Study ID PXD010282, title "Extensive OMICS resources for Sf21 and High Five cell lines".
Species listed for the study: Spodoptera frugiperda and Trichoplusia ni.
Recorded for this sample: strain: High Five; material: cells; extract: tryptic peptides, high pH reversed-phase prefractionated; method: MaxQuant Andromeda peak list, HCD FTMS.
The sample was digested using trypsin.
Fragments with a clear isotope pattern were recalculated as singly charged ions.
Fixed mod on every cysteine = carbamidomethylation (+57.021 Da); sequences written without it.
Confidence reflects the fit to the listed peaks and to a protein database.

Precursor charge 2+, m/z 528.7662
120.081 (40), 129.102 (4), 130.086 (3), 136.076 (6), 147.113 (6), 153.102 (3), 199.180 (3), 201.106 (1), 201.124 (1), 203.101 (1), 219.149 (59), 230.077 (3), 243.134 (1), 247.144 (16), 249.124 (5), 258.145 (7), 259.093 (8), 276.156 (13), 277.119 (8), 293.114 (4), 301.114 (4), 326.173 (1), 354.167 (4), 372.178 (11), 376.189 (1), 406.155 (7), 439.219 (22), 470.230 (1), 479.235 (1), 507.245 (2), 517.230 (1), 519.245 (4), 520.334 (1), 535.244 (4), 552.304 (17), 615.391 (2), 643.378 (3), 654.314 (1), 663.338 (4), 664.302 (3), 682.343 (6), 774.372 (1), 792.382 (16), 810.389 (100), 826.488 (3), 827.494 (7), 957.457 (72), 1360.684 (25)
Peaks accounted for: y(1)+ 147.113, y(2)+ 276.156, y(3)+ 439.219, y(4)+ 552.304, y(6)+ 810.389, y(7)+ 957.457, y(7)++ 479.235, b(2)+ 247.144, b(3)+ 376.189, y(1)-H2O+ 129.102, y(1)-NH3+ 130.086, y(2)-H2O+ 258.145, y(5)-H2O+ 663.338, y(6)-H2O+ 792.382, y(7)-H2O++ 470.230, a(2)+ 219.149, int(EL) 243.134, int(FE-CO) 249.124, int(EE) 259.093, int(FE) 277.119, int(YE) 293.114, int(EEL-H2O) 354.167, int(EEL) 372.178, int(FEEL) 519.245, int(EELY) 535.244, imm(F) 120.081, imm(Y) 136.076
Peptide: VFEELYEK 0.99
Modifications: none
Chemical formula: C50H73N9O16
Share of listed intensity explained: 84%
Cleavages seen: 7 of 7
Residues whose order the peaks leave open: none